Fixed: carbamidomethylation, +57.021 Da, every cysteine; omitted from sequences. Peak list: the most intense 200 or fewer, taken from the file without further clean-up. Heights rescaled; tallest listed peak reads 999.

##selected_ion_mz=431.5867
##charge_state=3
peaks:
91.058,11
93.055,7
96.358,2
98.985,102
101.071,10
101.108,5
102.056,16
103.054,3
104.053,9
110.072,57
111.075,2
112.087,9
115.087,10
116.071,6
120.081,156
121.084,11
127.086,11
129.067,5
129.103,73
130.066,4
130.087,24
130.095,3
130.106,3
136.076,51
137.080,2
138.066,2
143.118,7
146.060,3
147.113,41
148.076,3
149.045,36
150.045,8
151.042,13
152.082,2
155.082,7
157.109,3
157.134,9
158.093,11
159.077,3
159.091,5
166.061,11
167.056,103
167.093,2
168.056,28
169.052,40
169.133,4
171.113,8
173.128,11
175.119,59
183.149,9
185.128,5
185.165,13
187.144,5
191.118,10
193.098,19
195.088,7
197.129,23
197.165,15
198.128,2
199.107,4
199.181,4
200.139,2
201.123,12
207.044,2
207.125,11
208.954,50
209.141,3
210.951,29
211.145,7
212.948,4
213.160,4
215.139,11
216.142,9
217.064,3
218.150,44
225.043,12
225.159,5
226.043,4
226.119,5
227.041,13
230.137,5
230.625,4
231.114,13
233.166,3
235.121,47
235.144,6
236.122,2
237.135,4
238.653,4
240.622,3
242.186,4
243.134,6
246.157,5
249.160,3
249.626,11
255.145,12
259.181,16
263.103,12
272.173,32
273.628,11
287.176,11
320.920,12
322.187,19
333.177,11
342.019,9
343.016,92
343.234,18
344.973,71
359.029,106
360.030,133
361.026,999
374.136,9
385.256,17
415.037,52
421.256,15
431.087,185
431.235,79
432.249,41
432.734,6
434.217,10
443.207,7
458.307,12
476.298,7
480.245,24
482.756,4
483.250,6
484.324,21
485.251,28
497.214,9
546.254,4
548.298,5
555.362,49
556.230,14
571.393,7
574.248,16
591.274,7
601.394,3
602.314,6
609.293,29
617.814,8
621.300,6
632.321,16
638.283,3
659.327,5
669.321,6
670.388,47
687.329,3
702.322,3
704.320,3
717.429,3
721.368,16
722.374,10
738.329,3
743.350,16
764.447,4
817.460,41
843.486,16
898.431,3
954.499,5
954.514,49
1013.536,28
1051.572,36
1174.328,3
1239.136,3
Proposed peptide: KLPHFDAVIPR 0.99
Elemental formula: C61H97N17O14
Calculated monoisotopic mass: 1291.7401 Da
Precursor mass error: -1.4 ppm
From protein: Probable alpha-L-glutamate ligase (rimK, A0A144M3H2)
Location: 61-71
Measured neutral mass: 1291.738 Da
Order not shown by the fragments: K1-L2
Matched peaks: y1+ (175.119), y2+ (272.173), y3+ (385.256), y4+ (484.324), y5+ (555.362), y6+ (670.388), y7+ (817.460), y8+ (954.514), y9+ (1051.572), b2+ (242.186), b4+ (476.298), b4++ (238.653), y1-H2O+ (157.109), y1-NH3+ (158.093), y2-NH3+ (255.145), b2-NH3+ (225.159), b4-NH3++ (230.137), b6-NH3+ (721.368), a1+ (101.108), imm(H) (110.072), imm(R-NH3) (112.087), imm(F) (120.081), imm(H) M+1 (111.075), imm(F) M+1 (121.084), b6-NH3+ M+1 (722.374)

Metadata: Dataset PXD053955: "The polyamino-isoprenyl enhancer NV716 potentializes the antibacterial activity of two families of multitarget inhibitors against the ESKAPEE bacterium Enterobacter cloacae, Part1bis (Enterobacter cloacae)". This sample is of Enterobacter cloacae origin. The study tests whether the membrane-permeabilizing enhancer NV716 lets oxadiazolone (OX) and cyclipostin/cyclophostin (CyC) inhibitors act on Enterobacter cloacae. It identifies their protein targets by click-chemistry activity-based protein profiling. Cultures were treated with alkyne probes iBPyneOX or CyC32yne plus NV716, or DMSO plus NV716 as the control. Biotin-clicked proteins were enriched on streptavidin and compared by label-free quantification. Conditions of this sample: strain: ATCC 23355; material: cell lysate; extract: streptavidin enrichment of click-labelled proteins. Protease: trypsin. These spectra were measured on Q Exactive Plus. Processing: isotope clusters collapsed and converted to charge 1; other peaks left as measured.